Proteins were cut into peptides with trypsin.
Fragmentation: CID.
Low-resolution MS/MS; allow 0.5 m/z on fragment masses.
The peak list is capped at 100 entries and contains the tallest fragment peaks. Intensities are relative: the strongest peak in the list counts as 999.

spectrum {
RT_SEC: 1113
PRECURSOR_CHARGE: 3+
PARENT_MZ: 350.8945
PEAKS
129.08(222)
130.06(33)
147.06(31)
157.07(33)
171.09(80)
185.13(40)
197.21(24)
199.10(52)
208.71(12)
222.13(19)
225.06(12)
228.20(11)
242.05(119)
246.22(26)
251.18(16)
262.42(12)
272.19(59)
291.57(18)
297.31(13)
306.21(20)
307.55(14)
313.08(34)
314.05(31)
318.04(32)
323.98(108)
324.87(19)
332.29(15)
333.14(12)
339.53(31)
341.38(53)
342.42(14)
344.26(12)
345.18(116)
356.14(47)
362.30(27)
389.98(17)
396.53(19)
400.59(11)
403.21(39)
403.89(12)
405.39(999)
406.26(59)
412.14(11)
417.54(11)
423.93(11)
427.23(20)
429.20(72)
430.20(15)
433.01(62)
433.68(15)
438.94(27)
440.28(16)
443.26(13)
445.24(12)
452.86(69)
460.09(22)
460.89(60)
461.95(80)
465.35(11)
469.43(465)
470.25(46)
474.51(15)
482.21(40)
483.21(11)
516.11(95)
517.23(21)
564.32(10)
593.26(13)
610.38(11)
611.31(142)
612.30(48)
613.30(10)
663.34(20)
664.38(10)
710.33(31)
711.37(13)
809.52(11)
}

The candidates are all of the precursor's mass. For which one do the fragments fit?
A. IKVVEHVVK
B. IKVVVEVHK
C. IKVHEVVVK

Option A: IKVVEHVVK. Ion matches (b and y): 17 for A, 13 for B and 13 for C.

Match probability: 99%
Explained peaks: 129.08 [y1-H2O]; 147.06 [y1]; 171.09 [b3(2+)]; 242.05 [b2]; 246.22 [y2]; 306.21 [y5(2+)]; 345.18 [y3]; 403.21 [b7(2+)]; 405.39 [y7(2+)]; 452.86 [b8(2+)]; 469.43 [y8(2+)]; 482.21 [y4]; 483.21 [y4+i]; 611.31 [y5]; 612.30 [y5+i]; 710.33 [y6]; 711.37 [y6+i]